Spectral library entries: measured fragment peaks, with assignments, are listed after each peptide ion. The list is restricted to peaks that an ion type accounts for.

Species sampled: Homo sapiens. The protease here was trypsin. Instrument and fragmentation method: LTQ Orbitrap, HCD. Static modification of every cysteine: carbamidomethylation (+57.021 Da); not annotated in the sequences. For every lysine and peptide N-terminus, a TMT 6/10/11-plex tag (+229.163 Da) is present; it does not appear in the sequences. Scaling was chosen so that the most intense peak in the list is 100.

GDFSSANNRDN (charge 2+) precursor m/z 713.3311
133.061 2 y1+
230.170 11 cleaved tag
259.197 2 a1+
287.192 4 b1+
387.161 3 y3-NH3+
402.218 27 b2+
501.205 3 y4-NH3+
521.293 2 a3+
549.287 6 b3+
589.790 7 b9++
608.323 2 a4+
636.318 8 b4+
638.790 2 b10-NH3++
647.303 23 b10++
704.320 9 precursor-H2O++
704.817 100 precursor-NH3++
723.350 9 b5+
766.391 3 a6+
776.375 2 b6-H2O+
790.344 2 y7+
794.387 9 b6+
877.374 3 y8+
908.429 8 b7+
1007.415 7 y9-NH3+
1022.469 4 b8+
1024.443 14 y9+
1122.445 2 y10-NH3+
1139.475 4 y10+
Reliability: 99%